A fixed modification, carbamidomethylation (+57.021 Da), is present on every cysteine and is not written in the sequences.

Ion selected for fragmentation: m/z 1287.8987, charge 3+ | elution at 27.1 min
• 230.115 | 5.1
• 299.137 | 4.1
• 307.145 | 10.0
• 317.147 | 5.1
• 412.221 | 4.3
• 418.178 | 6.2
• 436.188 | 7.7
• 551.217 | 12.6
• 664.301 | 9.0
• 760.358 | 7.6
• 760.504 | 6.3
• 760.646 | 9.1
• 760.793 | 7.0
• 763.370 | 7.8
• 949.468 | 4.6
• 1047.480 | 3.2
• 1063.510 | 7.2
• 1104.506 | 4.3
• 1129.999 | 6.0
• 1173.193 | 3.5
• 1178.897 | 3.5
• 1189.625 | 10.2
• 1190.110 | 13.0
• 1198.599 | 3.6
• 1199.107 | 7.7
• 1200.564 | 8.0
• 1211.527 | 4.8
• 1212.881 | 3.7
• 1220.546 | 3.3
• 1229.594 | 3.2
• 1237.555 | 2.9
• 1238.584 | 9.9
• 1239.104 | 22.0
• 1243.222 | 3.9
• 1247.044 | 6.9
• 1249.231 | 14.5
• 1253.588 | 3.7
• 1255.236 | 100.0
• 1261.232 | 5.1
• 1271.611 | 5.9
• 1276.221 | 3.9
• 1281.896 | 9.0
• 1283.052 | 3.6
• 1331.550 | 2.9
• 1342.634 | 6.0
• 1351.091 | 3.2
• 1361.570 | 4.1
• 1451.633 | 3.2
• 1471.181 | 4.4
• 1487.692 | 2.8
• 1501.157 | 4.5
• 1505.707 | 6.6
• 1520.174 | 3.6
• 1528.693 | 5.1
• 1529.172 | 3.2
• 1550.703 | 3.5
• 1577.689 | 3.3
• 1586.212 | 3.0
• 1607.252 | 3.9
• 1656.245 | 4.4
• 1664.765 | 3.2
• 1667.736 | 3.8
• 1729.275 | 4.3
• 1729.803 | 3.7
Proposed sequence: TQSIYDDKNHRES[Phospho]NSNQCVYAAHNSVVIDECK
Assignment confidence: likely, 70%
Competing matches: TQSIYDDKNHRESNS[Phospho]NQCVYAAHNSVVIDECK (long shot, 25%)
The peaks do not settle the modification site.
Measured neutral mass: 3860.674 Da
Fragment annotation, assuming the first: 230.115 (b2); 299.137 (b3-H2O); 307.145 (y2); 317.147 (b3); 412.221 (b4-H2O); 418.178 (y3-H2O); 436.188 (y3); 551.217 (y4); 664.301 (y5); 763.370 (y6); 949.468 (y8); 1047.480 (y18++); 1063.510 (y9); 1104.506 (y19++); 1129.999 (b19-H3PO4++); 1200.564 (y10); 1211.527 (b20-H3PO4++); 1247.044 (b21-H3PO4++); 1253.588 (y11-H2O); 1255.236 (precursor-H3PO4+++); 1271.611 (y11); 1281.896 (precursor-H2O+++); 1331.550 (b22++); 1342.634 (y12); 1351.091 (b23-H3PO4++); 1451.633 (b25-H3PO4++); 1471.181 (y25-H3PO4++); 1487.692 (b12); 1501.157 (b26-H3PO4++); 1505.707 (y13); 1520.174 (y25++); 1528.693 (y26-H3PO4++); 1550.703 (b27-H3PO4++); 1577.689 (y26++); 1586.212 (y27-H3PO4++); 1607.252 (b28-H3PO4++); 1656.245 (b28++); 1664.765 (b29-H3PO4++); 1667.736 (y28-H3PO4++); 1729.275 (b30-H3PO4++)

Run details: The sample was taken from Mus musculus. The sample: strain: C57; material: sensorimotor cortex homogenate; treatment: alpha-synuclein preformed fibrils; time: 3 months post-injection; extract: phosphopeptide enrichment (PolyMAC). The peptides come from proteins digested with trypsin. MS instrument: Orbitrap Fusion Lumos | fragmentation: HCD.